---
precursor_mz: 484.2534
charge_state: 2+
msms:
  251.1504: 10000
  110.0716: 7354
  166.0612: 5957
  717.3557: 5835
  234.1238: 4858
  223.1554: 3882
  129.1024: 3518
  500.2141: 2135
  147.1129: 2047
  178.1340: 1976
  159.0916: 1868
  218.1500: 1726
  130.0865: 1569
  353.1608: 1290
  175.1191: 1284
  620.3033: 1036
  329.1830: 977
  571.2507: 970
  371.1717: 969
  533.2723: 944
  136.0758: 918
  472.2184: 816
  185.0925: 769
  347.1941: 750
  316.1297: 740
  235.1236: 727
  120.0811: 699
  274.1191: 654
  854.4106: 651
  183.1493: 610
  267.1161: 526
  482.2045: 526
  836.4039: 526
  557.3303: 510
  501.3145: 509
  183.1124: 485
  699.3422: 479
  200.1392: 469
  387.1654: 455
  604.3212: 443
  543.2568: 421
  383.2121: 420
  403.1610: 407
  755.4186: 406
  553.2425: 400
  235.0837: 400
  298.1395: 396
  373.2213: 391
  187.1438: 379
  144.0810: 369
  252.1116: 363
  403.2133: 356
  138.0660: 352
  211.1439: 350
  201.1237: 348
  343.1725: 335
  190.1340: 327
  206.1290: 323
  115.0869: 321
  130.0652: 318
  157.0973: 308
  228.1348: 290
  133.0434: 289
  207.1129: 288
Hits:
1. LHPSWEAK (almost certain, 99%)
Mods: none
Elemental formula: C45H66N12O12
Calculated mass: 966.4923 Da
Error: -0.1 ppm
Matched intensity: 65%
Bond coverage: 7 of 7
Precursor neutral mass: 966.492 Da
Residues the ladder does not order: none
Interpreted peaks: 110.0716 imm. H; 129.1024 y(1)-H2O+; 130.0865 y(1)-NH3+; 147.1129 y(1)+; 157.0973 internal PS-CO; 159.0916 imm. W; 185.0925 internal PS; 200.1392 y(2)-H2O+; 201.1237 y(2)-NH3+; 218.1500 y(2)+; 223.1554 a(2)+; 251.1504 b(2)+; 274.1191 internal SW; 316.1297 internal WE; 329.1830 y(3)-H2O+; 347.1941 y(3)+; 353.1608 internal PSW-H2O; 371.1717 internal PSW; 387.1654 internal WEA; 403.1610 internal SWE; 500.2141 internal PSWE; 533.2723 y(4)+; 571.2507 internal PSWEA; 620.3033 y(5)+; 699.3422 y(6)-H2O+; 717.3557 y(6)+; 836.4039 y(7)-H2O+; 854.4106 y(7)+

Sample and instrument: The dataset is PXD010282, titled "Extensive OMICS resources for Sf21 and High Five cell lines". Species listed for the study: Spodoptera frugiperda and Trichoplusia ni. Sample conditions: strain: Sf21; material: cells; extract: tryptic peptides, high pH reversed-phase prefractionated; method: MaxQuant Andromeda peak list, HCD FTMS. Protease for the digest: trypsin. Where isotope peaks gave a fragment's charge, it was converted to its singly charged m/z.